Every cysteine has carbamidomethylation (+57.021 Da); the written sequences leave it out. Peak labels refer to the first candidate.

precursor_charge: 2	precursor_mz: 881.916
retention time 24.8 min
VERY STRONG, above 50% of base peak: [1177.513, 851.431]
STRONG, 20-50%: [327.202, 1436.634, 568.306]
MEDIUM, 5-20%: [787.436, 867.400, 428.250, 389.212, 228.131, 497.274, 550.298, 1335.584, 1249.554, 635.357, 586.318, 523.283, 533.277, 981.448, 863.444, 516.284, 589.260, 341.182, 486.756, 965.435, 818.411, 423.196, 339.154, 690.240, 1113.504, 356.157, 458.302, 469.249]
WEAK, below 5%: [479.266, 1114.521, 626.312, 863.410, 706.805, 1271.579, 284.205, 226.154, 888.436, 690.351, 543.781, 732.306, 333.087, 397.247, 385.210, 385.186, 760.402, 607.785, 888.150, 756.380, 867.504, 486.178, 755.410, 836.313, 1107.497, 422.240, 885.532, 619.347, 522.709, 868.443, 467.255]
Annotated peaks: 389.212 y(3); 965.435 y(8); 1177.513 y(10); 589.260 y(10)++; 1335.584 y(12); 1436.634 y(13); 228.131 b(2); 327.202 b(3); 428.250 b(4); 586.318 b(6); 1271.579 y(12)-CH4SO; 497.274 b(5)-H2O; 568.306 b(6)-H2O; 690.240 int(PDM[Oxidation]SEN)
Proposed peptides:
1. NLVTSAPDM[Oxidation]SENVNQK [90%]
Chemical formula: C71H119N21O29S
Bonds covered: 6 of 15
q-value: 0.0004
Measured neutral mass: 1761.817 Da
Order not fixed by the main ion series: N1-L2, S5-A6, P7-D8, M9-V13, N14-K16

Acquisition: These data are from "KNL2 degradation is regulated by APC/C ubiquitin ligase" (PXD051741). Taxonomy: Arabidopsis thaliana. Conditions of this sample: extract: IgG bead affinity purification, in-gel tryptic digest. The digestion used trypsin. Analysis was carried out on maXis.